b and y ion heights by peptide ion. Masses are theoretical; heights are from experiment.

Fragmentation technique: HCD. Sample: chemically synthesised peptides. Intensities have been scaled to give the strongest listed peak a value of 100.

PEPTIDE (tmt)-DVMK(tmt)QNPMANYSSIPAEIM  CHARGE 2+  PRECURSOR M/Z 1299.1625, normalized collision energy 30
150.058/2 [y1]
263.142/1 [y2]
345.197/5 [b1]
392.185/2 [y3]
444.266/2 [b2]
560.275/71 [y5]
575.306/2 [b3]
673.359/5 [y6]
737.402/8 [b9^2]
794.423/11 [b10^2]
875.955/20 [b11^2]
919.471/22 [b12^2]
932.564/4 [b4]
962.987/64 [b13^2]
1019.529/100 [b14^2]
1060.623/6 [b5]
1068.055/2 [b15^2]
1103.574/11 [b16^2]
1168.095/33 [b17^2]
1174.665/14 [b6]
1224.637/17 [b18^2]
1402.759/3 [b8]
1423.660/2 [y13]
1473.796/5 [b9]
1587.839/3 [b10]
1750.902/2 [b11]
1837.934/2 [b12]
1924.966/2 [b13]

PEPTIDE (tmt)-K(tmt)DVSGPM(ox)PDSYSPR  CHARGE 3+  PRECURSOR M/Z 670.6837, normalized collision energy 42
175.119/20 [y1]
272.172/11 [y2]
294.218/3 [b1^2]
351.731/100 [b2^2]
359.204/5 [y3]
401.265/11 [b3^2]
411.193/3 [y7^2]
444.781/19 [b4^2]
473.292/35 [b5^2]
521.818/18 [b6^2]
522.267/2 [y4]
587.428/3 [b1]
595.336/4 [b7^2]
609.299/53 [y5]
702.455/13 [b2]
724.326/6 [y6]
801.523/3 [b3]
821.379/20 [y7]
888.555/4 [b4]
945.577/5 [b5]

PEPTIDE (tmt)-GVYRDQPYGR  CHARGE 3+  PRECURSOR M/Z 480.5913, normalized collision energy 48
175.119/81 [y1]
232.140/31 [y2]
246.632/4 [y4^2]
287.192/65 [b1]
353.216/15 [b4^2]
386.260/100 [b2]
395.204/39 [y3]
410.729/75 [b5^2]
474.759/34 [b6^2]
492.257/74 [y4]
523.285/3 [b7^2]
549.323/37 [b3]
620.315/33 [y5]
735.342/13 [y6]
820.451/5 [b5]

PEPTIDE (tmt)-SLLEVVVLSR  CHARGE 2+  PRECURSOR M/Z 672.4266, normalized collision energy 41
175.119/36 [y1]
262.151/4 [y2]
287.190/1 [y5^2]
317.202/13 [b1]
375.235/3 [y3]
430.286/10 [b2]
474.303/3 [y4]
543.370/8 [b3]
573.372/2 [y5]
672.413/100 [b4]
771.481/29 [b5]
801.483/6 [y7]
870.550/18 [b6]
914.567/7 [y8]
969.618/6 [b7]
1027.651/5 [y9]
1082.702/1 [b8]

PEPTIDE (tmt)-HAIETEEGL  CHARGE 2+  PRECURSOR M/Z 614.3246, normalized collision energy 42
132.102/26 [y1]
189.123/21 [y2]
340.700/21 [b4^2]
367.229/53 [b1]
391.224/6 [b5^2]
438.266/100 [b2]
455.745/1 [b6^2]
551.350/44 [b3]
680.393/35 [b4]
781.441/9 [b5]
910.483/7 [b6]
1039.526/2 [b7]

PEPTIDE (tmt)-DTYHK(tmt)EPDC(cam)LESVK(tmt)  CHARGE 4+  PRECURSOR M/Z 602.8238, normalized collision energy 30
238.176/4 [y2^2]
281.692/2 [y3^2]
345.197/5 [b1]
368.547/11 [b5^3]
373.687/10 [b4^2]
376.276/86 [y1]
411.561/32 [b6^3]
443.912/9 [b7^3]
446.245/4 [b2]
475.344/38 [y2]
482.254/73 [b8^3]
535.597/90 [b9^3]
552.316/26 [b5^2]
562.376/100 [y3]
573.292/41 [b10^3]
588.810/5 [y8^2]
600.662/2 [y11^3]
609.308/12 [b3]
616.306/76 [b11^3]
616.837/59 [b6^2]
645.317/21 [b12^3]
691.419/52 [y4]
722.877/23 [b8^2]
746.367/2 [b4]
802.893/15 [b9^2]
804.503/7 [y5]
831.960/4 [y10^2]
859.435/9 [b10^2]
923.956/7 [b11^2]
964.534/4 [y6]
967.472/2 [b12^2]
1176.613/2 [y8]

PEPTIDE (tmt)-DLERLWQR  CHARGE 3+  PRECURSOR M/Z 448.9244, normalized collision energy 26
175.119/27 [y1]
301.674/4 [y4^2]
303.178/6 [y2]
345.197/46 [b1]
372.216/27 [b4^2]
379.725/28 [y5^2]
428.758/6 [b5^2]
444.246/5 [y6^2]
458.281/23 [b2]
489.257/40 [y3]
500.788/100 [y7^2]
521.798/35 [b6^2]
585.827/63 [b7^2]
587.324/36 [b3]
602.341/32 [y4]

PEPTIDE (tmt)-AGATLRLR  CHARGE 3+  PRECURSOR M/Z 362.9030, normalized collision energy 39
175.119/91 [y1]
222.656/2 [y3^2]
279.198/5 [y4^2]
288.203/37 [y2]
301.207/31 [b1]
329.722/1 [y5^2]
358.229/100 [b2]
365.240/11 [y6^2]
393.751/13 [y7^2]
400.253/4 [b6^2]
429.266/79 [b3]
444.304/2 [y3]
530.314/21 [b4]
643.398/4 [b5]
658.436/2 [y5]
729.473/3 [y6]
786.494/4 [y7]

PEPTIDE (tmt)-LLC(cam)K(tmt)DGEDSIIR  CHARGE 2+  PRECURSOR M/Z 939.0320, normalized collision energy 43
175.119/84 [y1]
288.203/13 [y2]
343.254/70 [b1]
401.287/6 [y3]
456.338/23 [b2]
488.319/100 [y4]
603.346/17 [y5]
616.369/10 [b3]
637.863/2 [b7^2]
695.376/21 [b8^2]
738.892/10 [b9^2]
789.410/52 [y7]
904.437/5 [y8]
1088.654/4 [b5]
1389.745/3 [b8]

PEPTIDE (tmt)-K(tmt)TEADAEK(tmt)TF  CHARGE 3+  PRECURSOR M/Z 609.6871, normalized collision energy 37
166.086/4 [y1]
267.134/3 [y2]
294.218/7 [b1^2]
344.742/4 [b2^2]
409.263/29 [b3^2]
444.781/7 [b4^2]
502.295/100 [b5^2]
537.813/15 [b6^2]
587.428/5 [b1]
602.335/25 [b7^2]
624.392/19 [y3]
753.434/25 [y4]
780.964/3 [b8^2]
817.518/3 [b3]
824.472/48 [y5]
939.498/12 [y6]
1003.582/21 [b5]
1010.536/15 [y7]
1074.620/5 [b6]
1139.578/5 [y8]
1203.662/12 [b7]
1240.626/12 [y9]

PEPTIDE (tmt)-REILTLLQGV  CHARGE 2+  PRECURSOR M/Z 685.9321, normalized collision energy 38
118.086/13 [y1]
175.108/12 [y2]
303.166/14 [y3]
386.271/6 [b1]
416.250/3 [y4]
421.768/53 [b5^2]
478.311/100 [b6^2]
515.314/6 [b2]
534.853/67 [b7^2]
598.882/65 [b8^2]
627.393/17 [b9^2]
628.398/13 [b3]
741.482/8 [b4]
842.530/25 [b5]
955.614/48 [b6]
1068.698/34 [b7]
1196.756/5 [b8]
1253.778/2 [b9]

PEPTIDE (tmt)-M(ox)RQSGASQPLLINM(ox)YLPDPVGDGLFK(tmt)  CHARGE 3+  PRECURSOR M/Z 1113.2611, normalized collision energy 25
376.276/8 [y1]
523.344/6 [y2]
531.313/6 [y8^2]
546.277/6 [b8^2]
637.353/34 [y10^2]
651.345/10 [b10^2]
693.450/22 [y4]
693.895/10 [y11^2]
707.887/14 [b11^2]
764.429/18 [b12^2]
821.451/10 [b13^2]
865.498/20 [y6]
876.456/2 [b6]
894.969/14 [b14^2]
905.966/2 [y14^2]
962.508/4 [y15^2]
963.488/6 [b7]
976.500/24 [b15^2]
1019.050/8 [y16^2]
1033.042/100 [b16^2]
1061.619/70 [y8]
1075.592/4 [y17^2]
1091.547/14 [b8]
1124.118/6 [y18^2]
1139.082/58 [b18^2]
1176.646/4 [y9]
1237.143/8 [b20^2]
1273.699/96 [y10]
1323.167/12 [b22^2]
1386.783/8 [y11]
1414.767/4 [b11]
1527.851/2 [b12]
1549.846/4 [y12]

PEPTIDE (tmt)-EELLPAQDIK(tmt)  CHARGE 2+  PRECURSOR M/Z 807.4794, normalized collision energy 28
359.213/19 [b1]
376.276/33 [y1]
450.771/4 [y6^2]
488.255/35 [b2]
489.360/78 [y2]
507.313/2 [y7^2]
601.339/54 [b3]
604.387/10 [y3]
714.424/100 [b4]
732.445/6 [y4]
803.482/4 [y5]
811.476/2 [b5]
882.513/4 [b6]
900.535/68 [y6]
1010.572/2 [b7]
1013.619/9 [y7]
1125.599/15 [b8]
1238.683/3 [b9]
1255.746/3 [y9]

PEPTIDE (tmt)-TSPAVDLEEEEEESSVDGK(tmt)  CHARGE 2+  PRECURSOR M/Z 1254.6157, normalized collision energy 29
331.218/14 [b1]
376.276/11 [y1]
418.250/30 [b2]
433.297/100 [y2]
548.324/16 [y3]
586.340/11 [b4]
647.393/6 [y4]
685.408/20 [b5]
734.425/10 [y5]
800.435/52 [b6]
821.457/16 [y6]
913.519/9 [b7]
950.499/11 [y7]
1042.562/14 [b8]
1045.994/4 [y17^2]
1079.542/9 [y8]
1089.510/4 [y18^2]
1171.604/12 [b9]
1208.584/11 [y9]
1300.647/8 [b10]
1337.627/11 [y10]
1429.690/10 [b11]
1466.670/11 [y11]
1558.732/6 [b12]
1595.712/10 [y12]
1687.775/8 [b13]
1708.796/24 [y13]
1823.823/14 [y14]
1922.892/4 [y15]
1960.907/3 [b16]